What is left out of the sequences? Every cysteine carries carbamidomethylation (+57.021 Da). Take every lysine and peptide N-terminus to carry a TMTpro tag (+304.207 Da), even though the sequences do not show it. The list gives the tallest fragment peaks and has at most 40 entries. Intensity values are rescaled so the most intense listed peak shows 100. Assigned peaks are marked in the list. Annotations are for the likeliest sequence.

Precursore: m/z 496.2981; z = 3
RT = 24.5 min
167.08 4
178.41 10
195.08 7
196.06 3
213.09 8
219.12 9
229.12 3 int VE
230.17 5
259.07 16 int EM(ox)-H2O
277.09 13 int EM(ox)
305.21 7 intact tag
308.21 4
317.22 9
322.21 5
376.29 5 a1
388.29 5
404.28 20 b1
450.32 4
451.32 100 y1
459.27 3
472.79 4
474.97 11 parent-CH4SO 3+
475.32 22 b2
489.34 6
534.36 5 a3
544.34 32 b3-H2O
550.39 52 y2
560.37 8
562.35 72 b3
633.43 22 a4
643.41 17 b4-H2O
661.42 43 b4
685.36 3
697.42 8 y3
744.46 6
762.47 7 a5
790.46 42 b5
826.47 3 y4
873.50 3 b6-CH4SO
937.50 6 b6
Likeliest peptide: VASVEM(ox)VK
Confidence: near certain
PTMs: oxidation on M6
Formula: C53[13C]14H117N11[15N]4O19S
Monoisotopic mass: 1485.8722 Da
Error: +0.2 ppm
Matched intensity: 83%
Cleavages seen: 7 of 7
Source protein: Asparagine synthetase [glutamine-hydrolyzing] (ASNS, P08243)
Location: 196-203
Measured neutral mass: 1485.872 Da
Residues whose order the peaks leave open: none

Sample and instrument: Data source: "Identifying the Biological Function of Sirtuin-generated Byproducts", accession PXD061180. Origin (species): Homo sapiens. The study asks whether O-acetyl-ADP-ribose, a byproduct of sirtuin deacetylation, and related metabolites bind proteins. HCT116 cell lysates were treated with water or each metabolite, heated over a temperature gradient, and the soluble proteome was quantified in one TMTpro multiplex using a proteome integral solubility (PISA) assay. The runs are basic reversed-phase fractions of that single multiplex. Conditions of this sample: strain: HCT116; material: cell lysate; extract: soluble fraction after 48-58 °C heat gradient; multiplexed treatments: water control, O-acetyl-ADP-ribose, ADP-ribose, nicotinamide, NAD, AMP (1 mM each). Proteolytic enzyme: trypsin. Recorded with HCD fragmentation (instrument: Orbitrap Fusion Lumos).